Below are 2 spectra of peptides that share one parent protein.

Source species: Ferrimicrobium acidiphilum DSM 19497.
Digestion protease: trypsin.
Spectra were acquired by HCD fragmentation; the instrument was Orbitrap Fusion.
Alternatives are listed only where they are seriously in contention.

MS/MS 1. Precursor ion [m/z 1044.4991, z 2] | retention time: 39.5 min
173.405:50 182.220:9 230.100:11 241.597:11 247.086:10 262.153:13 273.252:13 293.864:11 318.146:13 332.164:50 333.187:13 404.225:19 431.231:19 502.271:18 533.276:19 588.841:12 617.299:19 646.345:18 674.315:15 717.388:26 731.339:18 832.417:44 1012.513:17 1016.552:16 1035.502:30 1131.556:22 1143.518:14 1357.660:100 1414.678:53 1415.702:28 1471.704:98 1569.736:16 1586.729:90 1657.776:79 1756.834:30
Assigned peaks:
- 262.153: y2 +SR
- 333.187: y3 +A
- 404.225: y4 +A
- 533.276: y5 +E
- 646.345: y6 +L
- 717.388: y7 +A
- 832.417: y8 +D
- 1016.552: y10 +AI
- 1131.556: y11 +D
- 1357.660: y13 +PE
- 1414.678: y14 +G
- 1471.704: y15 +G
- 1586.729: y16 +D
- 1657.776: y17 +A
- 1756.834: y18 +V
- 332.164: b3 +IAM[+15.9949]
- 431.231: b4 +V
- 502.271: b5 +A
- 617.299: b6 +D
- 674.315: b7 +G
- 731.339: b8 +G
- 1143.518: b12
- 1035.502: parent-H2O++
- 318.146: internal AM[+15.9949]V
Putative peptide: IAM[+15.9949]VADGGPEDAIDALEAASR (confident)

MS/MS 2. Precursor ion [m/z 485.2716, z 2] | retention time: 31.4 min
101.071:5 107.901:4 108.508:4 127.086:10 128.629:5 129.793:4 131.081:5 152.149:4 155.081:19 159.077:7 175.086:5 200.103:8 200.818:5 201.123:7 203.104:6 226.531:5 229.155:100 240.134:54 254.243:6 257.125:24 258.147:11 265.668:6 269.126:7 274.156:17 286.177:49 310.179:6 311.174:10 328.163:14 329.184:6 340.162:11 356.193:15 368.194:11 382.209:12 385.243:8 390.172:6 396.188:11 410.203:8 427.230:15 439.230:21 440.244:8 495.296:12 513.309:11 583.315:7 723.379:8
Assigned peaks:
- 229.155: y2 +PL
- 286.177: y3 +G
- 385.243: y4 +V
- 513.309: y5 +Q
- 159.077: b2 +GT
- 258.147: b3 +V
- 329.184: b4 +A
- 240.134: b3-H2O
- 311.174: b4-H2O
- 368.194: b5-H2O
- 439.230: b6-H2O
- 723.379: b9-H2O
- 131.081: a2
- 127.086: internal GP-CO
- 155.081: internal GP
- 200.103: internal AQ
- 201.123: internal TV
- 257.125: internal GAQ
- 328.163: internal AGAQ
- 356.193: internal GAQV
- 382.209: internal QVGP
- 101.071: imm. Q
Putative peptide: GTVAGAQVGPL (confident)

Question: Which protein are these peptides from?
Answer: Succinate-semialdehyde dehydrogenase [NADP(+)] GabD (gabD2, A0A0D8FTL2).

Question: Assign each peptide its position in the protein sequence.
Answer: IAMVADGGPEDAIDALEAASR (44-64), GTVAGAQVGPL (327-337).

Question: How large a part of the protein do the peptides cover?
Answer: 32 of 489 residues covered (7%).